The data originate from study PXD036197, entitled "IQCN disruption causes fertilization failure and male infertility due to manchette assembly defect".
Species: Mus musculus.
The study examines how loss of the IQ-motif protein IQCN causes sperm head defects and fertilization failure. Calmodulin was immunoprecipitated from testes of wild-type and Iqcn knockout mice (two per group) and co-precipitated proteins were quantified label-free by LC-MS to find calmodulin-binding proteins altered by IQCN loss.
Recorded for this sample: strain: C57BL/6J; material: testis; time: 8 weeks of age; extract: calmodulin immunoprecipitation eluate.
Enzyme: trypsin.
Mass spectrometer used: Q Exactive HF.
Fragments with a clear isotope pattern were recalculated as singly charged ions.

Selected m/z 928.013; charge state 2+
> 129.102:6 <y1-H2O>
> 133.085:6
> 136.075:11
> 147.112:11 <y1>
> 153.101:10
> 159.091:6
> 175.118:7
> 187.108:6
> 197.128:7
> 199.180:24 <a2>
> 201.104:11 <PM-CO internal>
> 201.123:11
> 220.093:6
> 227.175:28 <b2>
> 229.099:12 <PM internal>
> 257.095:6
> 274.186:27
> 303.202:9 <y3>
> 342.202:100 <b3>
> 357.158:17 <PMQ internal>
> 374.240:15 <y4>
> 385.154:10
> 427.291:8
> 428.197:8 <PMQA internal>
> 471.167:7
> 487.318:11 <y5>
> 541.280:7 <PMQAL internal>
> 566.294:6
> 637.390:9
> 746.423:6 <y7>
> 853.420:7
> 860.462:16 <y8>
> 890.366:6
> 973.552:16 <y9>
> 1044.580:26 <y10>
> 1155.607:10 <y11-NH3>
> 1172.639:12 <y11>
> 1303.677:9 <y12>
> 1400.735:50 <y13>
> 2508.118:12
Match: LLDLPMQALNC[Carbamidomethyl]VLAGVK (confident)
Elemental formula: C82H143N21O23S2 | Calculated monoisotopic mass: 1854.0107 Da | Explained intensity: 71% | Taxon: Mus musculus | Order not fixed by the main ion series: C11-V12, G15-V16